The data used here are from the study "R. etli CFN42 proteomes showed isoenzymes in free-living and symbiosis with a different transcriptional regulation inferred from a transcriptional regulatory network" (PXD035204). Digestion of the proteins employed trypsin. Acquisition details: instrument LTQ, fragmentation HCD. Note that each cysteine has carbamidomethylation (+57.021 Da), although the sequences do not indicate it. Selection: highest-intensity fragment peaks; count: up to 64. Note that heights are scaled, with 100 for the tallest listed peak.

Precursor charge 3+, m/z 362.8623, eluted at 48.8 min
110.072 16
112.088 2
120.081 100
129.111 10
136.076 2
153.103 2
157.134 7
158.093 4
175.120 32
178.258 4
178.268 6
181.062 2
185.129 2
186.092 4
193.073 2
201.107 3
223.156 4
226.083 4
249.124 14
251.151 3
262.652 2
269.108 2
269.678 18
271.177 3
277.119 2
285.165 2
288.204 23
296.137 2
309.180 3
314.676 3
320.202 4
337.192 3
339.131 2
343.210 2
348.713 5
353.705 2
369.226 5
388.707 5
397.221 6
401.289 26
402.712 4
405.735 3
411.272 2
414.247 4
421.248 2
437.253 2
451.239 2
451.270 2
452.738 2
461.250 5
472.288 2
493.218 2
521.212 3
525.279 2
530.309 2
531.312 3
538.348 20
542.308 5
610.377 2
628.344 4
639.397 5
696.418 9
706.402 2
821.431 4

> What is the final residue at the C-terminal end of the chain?
R (arginine).

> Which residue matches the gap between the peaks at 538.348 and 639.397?
The gap equals 101.049 and corresponds to threonine (T), which has a residue mass of 101.048.

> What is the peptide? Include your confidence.
1. FENGTHILR (very strong, 99%)

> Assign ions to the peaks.
  120.08 imm(F)
  175.12 y1+
  401.29 y3+
  288.20 y2+
  538.35 y4+
  269.68 y4++
  110.07 imm(H)
  249.12 a2+
  696.42 y6+
  397.22 y7-NH3++
  461.25 y8-H2O++
  348.71 y6++
  639.40 y5+
  158.09 y1-NH3+
  320.20 y5++
  223.16 internal HI-CO
  405.74 y7++
  271.18 y2-NH3+
  251.15 internal HI
  277.12 b2+
  296.14 internal GTH
  112.09 imm(R-NH3)